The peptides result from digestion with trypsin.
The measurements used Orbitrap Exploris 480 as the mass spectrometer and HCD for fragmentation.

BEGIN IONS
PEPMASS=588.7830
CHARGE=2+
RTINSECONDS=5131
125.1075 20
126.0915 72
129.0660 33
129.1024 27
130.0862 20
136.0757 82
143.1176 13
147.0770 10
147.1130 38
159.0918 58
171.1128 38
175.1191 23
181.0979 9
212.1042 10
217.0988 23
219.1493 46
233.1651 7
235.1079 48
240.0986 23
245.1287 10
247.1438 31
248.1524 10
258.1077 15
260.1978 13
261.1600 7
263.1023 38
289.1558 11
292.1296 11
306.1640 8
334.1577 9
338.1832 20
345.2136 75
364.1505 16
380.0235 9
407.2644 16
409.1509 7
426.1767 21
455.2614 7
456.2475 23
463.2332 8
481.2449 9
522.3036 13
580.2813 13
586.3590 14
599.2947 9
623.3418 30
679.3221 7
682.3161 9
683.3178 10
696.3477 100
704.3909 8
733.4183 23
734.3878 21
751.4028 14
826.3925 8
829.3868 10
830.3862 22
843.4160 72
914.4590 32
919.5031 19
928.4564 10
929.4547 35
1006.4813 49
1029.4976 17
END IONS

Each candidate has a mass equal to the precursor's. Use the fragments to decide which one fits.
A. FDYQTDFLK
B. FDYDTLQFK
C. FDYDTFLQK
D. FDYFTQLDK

(A)

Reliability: secure, 99%
Fragment assignments: y1 at 147.1130; y2 at 260.1978; y3 at 407.2644; y5 at 623.3418; y6 at 751.4028; y7 at 914.4590; y8 at 1029.4976; b2 at 263.1023; y1-H2O at 129.1024; y1-NH3 at 130.0862; a2 at 235.1079; TDF internal at 364.1505; imm. Y at 136.0757
Probable second peptide in the scan: EQWFLQPTK/2 at m/z 588.80, with b2 at 258.1077; y3 at 345.2136; y5 at 586.3590; y7 at 919.5031; b7 at 929.4547